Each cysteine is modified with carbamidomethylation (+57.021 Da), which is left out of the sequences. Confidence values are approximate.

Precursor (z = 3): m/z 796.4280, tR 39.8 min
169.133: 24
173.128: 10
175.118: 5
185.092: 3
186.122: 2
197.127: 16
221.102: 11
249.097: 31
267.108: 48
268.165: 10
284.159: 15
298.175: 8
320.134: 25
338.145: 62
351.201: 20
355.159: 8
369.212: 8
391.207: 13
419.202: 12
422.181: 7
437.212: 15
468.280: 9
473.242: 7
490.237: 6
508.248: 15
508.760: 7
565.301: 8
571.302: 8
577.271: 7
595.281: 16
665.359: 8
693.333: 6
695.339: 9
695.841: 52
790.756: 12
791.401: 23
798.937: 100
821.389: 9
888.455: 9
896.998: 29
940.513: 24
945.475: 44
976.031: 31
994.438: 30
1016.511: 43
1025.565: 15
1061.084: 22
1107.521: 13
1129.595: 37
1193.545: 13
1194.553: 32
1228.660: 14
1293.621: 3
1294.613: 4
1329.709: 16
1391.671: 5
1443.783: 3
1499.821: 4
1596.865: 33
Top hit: EHAVASPVPGLTVIAGGKYTTYR
Confidence: 0.99
Molecular formula: C108H171N29O32; Calculated mass: 2386.2645 Da; Precursor error: -1.0 ppm; Bond coverage: 14 of 22; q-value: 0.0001; Observed mass: 2386.262 Da; Order not shown by the fragments: E1-H2, P7-V8, A15-G16, G17-Y22
Fragment assignments:
798.937: y15 2+
338.145: b3
267.108: b2
945.475: b10
1016.511: y9
1129.595: y10
1596.865: y15
249.097: b2-H2O
976.031: y19 2+
896.998: y17 2+
320.134: b3-H2O
169.133: int. PV-CO
940.513: y18 2+
791.401: b8
1061.084: y21 2+
351.201: int. PVPG
1329.709: y12
595.281: b6
197.127: int. PV
437.212: b4
508.248: b5
284.159: int. SPV
1228.660: y11
419.202: b4-H2O
790.756: precursor-NH3 3+
268.165: int. PGL
888.455: b9
468.280: int. PGLTV
369.212: int. PGLT
665.359: y12 2+
565.301: y10 2+
571.302: b12-H2O 2+
508.760: y9 2+
577.271: b6-H2O
473.242: b10 2+
490.237: b5-H2O
175.118: y1
1499.821: b16
185.092: int. SP
186.122: int. GK

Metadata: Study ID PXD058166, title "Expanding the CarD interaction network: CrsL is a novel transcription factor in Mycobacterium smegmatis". The sample was obtained from Mycolicibacterium smegmatis. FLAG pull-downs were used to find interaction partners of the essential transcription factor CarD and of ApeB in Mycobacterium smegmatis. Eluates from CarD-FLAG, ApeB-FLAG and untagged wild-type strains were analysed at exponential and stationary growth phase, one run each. Recorded for this sample: material: cells; genotype: ApeB-FLAG; treatment: anhydrotetracycline induction; dose: 10 ng/mL anhydrotetracycline; time: stationary phase (24 h); medium: Middlebrook 7H9 with 0.2% glycerol and 0.05% Tween 80; extract: anti-FLAG immunoprecipitation eluate. The digestion used trypsin. The spectra come from Orbitrap Fusion Lumos, and fragmentation was by HCD.